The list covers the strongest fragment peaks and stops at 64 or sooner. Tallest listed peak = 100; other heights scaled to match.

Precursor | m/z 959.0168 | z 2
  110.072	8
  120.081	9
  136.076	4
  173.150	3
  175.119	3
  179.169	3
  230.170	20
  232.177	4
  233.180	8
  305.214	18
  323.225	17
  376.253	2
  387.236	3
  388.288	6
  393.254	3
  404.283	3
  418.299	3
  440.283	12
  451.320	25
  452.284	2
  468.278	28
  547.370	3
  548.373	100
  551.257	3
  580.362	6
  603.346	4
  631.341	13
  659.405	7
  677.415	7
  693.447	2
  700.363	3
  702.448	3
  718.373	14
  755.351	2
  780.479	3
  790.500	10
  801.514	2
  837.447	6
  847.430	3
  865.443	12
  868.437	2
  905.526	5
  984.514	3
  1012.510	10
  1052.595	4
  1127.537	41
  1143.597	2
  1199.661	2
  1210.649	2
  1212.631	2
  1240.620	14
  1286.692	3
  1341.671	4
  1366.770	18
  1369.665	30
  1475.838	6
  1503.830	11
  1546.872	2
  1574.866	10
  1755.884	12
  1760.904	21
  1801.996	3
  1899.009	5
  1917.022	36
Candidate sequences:
- [TMTpro]-YYSFFDLEPK[TMTpro]: 99%
PTMs: a TMTpro tag on the N-terminus and a TMTpro tag on K10
Precursor mass error: -1.4 ppm
Share of listed intensity explained: 68%
Protein: Fermitin family homolog 3 (FERMT3, A0A9F5J022)
Organism: Python bivittatus
Order not shown by the fragments: none
Fragment assignments: y1 = 451.320 | y2 = 548.373 | y3 = 677.415 | y4 = 790.500 | y5 = 905.526 | y6 = 1052.595 | y7 = 1199.661 | y8 = 1286.692 | b1 = 468.278 | b2 = 631.341 | b3 = 718.373 | b4 = 865.443 | b5 = 1012.510 | b6 = 1127.537 | b7 = 1240.620 | b8 = 1369.665 | y3-18 = 659.405 | b3-18 = 700.363 | b4-18 = 847.430 | a1 = 440.283 | a2 = 603.346 | a4 = 837.447 | a5 = 984.514 | a7 = 1212.631 | a8 = 1341.671 | p = 1917.022 | imm F = 120.081 | imm Y = 136.076 | intact tag = 305.214

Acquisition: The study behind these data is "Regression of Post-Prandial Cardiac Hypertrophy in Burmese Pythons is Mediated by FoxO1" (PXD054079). Source organism: Python bivittatus. Recorded for this sample: material: heart ventricle tissue; mixed: pooled feeding timepoints (TMT multiplex). The protease here was trypsin. What were the spectra measured on? Q Exactive HF-X. Fragments with a clear isotope pattern were recalculated as singly charged ions.